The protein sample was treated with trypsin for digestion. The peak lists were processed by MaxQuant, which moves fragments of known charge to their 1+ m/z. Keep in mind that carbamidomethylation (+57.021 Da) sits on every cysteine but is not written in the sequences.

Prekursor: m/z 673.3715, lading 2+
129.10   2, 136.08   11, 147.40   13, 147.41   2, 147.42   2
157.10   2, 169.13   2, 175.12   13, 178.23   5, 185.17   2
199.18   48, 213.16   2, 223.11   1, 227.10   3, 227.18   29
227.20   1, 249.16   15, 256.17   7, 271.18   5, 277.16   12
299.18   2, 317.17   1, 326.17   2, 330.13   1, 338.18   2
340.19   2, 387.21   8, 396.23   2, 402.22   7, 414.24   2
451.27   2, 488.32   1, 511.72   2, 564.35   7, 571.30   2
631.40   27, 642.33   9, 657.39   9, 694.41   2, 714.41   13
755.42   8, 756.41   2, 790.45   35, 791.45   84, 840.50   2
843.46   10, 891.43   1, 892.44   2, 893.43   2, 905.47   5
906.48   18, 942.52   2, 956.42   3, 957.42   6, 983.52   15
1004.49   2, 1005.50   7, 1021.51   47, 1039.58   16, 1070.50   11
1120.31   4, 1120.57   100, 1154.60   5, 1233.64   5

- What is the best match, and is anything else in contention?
  IIVDDPEIIYR
Estimated confidence: confident

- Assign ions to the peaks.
  imm. Y 136.08, y(1) 175.12, a(2) 199.18, b(2) 227.18, internal-VDD 330.13, y(2) 338.18, internal-PEI 340.19, y(6)-NH3²⁺ 387.21, y(3) 451.27, y(4) 564.35, y(6) 790.45, y(7) 905.47

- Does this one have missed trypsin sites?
  No.

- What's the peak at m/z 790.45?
  The peak at m/z 790.45 is the ion y(6), which here means the last 6 residues (PEIIYR), charge 1+.

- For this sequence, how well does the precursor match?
  That is an error of -0.3 ppm, since the calculated m/z is 673.3717.